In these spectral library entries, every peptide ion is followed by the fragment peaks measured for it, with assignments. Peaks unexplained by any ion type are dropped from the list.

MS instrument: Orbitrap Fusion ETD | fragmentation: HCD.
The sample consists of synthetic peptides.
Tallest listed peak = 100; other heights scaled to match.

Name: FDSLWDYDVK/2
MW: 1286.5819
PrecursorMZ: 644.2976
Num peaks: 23
120.081 78 imm. F
129.102 17 y1-H2O
130.086 8 y1-NH3
136.075 13 imm. Y
147.113 19 y1
159.091 13 imm. W
235.107 35 a2
246.181 21 y2
263.102 49 b2
302.110 5 internal WD
332.124 39 b3-H2O
350.133 40 b3
361.207 9 y3
394.121 8 internal DYD
445.210 8 b4-H2O
493.195 4 internal DYDV
524.274 20 y4
580.200 17 internal WDYD
639.296 24 y5
825.375 100 y6
938.462 17 y7
1025.487 37 y8
1140.517 18 y9
ID confidence: 99%